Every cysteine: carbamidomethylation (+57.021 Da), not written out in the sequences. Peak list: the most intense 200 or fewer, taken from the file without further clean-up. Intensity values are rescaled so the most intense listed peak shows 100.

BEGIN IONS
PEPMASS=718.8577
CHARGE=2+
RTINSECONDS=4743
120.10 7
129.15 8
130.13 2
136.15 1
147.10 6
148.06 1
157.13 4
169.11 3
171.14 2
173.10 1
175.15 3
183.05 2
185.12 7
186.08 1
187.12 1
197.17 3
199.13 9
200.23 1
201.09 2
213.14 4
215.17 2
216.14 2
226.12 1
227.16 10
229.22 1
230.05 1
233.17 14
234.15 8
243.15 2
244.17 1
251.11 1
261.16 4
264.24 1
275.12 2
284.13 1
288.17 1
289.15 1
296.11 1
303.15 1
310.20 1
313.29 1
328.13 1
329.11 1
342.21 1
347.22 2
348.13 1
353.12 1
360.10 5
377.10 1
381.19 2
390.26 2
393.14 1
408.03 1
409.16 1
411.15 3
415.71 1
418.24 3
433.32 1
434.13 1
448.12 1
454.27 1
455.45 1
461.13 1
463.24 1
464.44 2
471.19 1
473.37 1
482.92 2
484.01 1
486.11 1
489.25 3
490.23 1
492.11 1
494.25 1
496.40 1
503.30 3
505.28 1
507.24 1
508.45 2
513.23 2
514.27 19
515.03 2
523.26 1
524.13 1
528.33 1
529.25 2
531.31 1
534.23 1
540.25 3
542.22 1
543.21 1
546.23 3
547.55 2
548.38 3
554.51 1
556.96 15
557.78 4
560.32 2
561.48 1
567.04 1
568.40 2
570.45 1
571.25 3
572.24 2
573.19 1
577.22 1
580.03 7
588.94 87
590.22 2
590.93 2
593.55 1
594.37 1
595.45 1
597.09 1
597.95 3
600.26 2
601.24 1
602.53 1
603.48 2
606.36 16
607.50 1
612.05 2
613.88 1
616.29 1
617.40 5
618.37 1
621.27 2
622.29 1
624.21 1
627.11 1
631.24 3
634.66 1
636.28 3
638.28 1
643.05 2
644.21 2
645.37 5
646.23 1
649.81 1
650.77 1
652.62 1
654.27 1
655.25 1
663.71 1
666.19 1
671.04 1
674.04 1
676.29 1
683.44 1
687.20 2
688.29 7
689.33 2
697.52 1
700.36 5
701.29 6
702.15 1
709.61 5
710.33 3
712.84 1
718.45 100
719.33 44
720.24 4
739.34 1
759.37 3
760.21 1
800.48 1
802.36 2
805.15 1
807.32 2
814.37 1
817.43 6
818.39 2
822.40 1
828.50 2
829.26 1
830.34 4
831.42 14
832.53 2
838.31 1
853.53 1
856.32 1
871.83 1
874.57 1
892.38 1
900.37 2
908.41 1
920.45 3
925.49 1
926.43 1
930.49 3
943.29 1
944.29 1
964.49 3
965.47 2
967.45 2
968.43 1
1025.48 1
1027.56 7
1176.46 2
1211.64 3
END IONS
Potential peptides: {"FLPDM[+15.9949]EAAQALSK": 0.99}
Calculated mass: 1435.7017 Da
Bonds covered: 11 of 12
Organism: Mus musculus
Observed mass: 1435.701 Da
Marked peaks: 129.15 = y1-H2O+, 147.10 = y1+, 233.17 = a2+, 234.15 = y2+, 243.15 = b2-H2O+, 261.16 = b2+, 347.22 = y3+, 418.24 = y4+, 529.25 = y5-NH3+, 540.25 = y10++, 546.23 = y5+, 588.94 = y11++, 617.40 = y6+, 618.37 = y6+ isotope, 645.37 = y12++, 817.43 = y8+, 818.39 = y8+ isotope, 964.49 = y9+, 965.47 = y9+ isotope

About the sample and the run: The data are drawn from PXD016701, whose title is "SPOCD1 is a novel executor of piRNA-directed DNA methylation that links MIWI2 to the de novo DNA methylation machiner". Sampled organism(s): Mus musculus. Sample conditions: material: foetal testis; time: embryonic day 16.5; genotype: wild type; treatment: benzonase; extract: anti-HA immunoprecipitation. For digestion, trypsin was used. How were the spectra acquired? On Orbitrap Fusion Lumos, using HCD. Fragment masses are of low resolution, good to about 0.5 m/z.